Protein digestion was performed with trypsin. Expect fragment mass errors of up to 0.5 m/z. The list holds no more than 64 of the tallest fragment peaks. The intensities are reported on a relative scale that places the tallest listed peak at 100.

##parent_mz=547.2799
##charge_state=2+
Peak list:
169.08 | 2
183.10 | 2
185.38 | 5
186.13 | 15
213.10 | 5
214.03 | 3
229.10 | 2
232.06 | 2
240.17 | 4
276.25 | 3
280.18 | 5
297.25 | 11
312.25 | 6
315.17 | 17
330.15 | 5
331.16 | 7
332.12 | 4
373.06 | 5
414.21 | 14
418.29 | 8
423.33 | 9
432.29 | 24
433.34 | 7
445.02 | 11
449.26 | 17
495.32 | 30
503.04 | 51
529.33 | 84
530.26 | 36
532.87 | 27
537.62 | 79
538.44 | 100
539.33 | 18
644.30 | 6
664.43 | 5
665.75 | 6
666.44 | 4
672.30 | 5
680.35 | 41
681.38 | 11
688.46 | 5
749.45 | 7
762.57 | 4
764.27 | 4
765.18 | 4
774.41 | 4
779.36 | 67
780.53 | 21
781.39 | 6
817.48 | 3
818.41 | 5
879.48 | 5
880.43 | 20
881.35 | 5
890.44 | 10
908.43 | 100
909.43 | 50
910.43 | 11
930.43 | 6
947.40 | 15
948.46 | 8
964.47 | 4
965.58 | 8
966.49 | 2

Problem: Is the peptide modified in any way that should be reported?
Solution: Yep: methylation on E5.

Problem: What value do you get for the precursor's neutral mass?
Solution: 1092.545 Da = 2 × (m/z − 1.00728).

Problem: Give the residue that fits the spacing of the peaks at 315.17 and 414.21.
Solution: The separation is 99.04, consistent with valine (V) at residue mass 99.07.

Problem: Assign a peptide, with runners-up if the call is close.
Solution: GKEVE[Methyl]NFEK 90%

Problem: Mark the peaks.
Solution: 908.43 = y7 | 538.44 = precursor-H2O²⁺ | 779.36 = y6 | 909.43 = y7 13C | 680.35 = y5 | 780.53 = y6 13C | 315.17 = b3 | 186.13 = b2 | 947.40 = b8 | 414.21 = b4 | 681.38 = y5 13C | 297.25 = b3-H2O | 890.44 = y7-H2O | 423.33 = y3 | 948.46 = b8 13C | 930.43 = b8-NH3 | 818.41 = b7 | 276.25 = y2 | 169.08 = b2-NH3

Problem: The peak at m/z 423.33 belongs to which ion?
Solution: m/z 423.33 is due to y3, that is, the last 3 residues (FEK), charge 1+.

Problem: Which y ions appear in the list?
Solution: y2, y3, y5, y6 and y7.